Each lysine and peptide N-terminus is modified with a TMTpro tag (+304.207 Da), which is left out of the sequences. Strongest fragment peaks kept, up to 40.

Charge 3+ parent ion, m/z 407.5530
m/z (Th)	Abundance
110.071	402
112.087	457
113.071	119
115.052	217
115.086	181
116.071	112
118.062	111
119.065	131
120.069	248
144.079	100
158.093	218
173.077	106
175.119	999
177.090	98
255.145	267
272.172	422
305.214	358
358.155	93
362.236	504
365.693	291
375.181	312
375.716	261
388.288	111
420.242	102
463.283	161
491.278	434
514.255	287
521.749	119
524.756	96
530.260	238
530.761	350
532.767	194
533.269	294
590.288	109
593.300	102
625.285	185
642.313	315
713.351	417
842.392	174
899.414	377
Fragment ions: 175.12 [y1 +R], 272.17 [y2 +P], 375.18 [y3 +C], 365.69 [y6^2 +AQR], 362.24 [b1 +G], 491.28 [b2 +E], 158.09 [y1-NH3], 255.15 [y2-NH3], 358.16 [y3-NH3], 514.26 [y4-NH3], 642.31 [y5-NH3], 713.35 [y6-NH3], 842.39 [y7-NH3], 463.28 [a2], 112.09 [Imm-R-NH3], 305.21 [intact tag]
Suggested sequence: GEAQRCPR
Certainty: 99%
Elemental formula: C43[13C]7H86N16[15N]2O15S
Calculated mass: 1219.6416 Da
Mass error: -3.6 ppm
Bonds covered: 5 of 7
Neutral mass: 1219.637 Da

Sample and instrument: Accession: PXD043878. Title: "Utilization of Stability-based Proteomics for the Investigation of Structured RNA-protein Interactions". Sample from Homo sapiens. Experimental condition: strain: LNCaP; material: nuclear lysate. enzyme=trypsin. Precursors were fragmented using HCD; instrument: Orbitrap Exploris 480.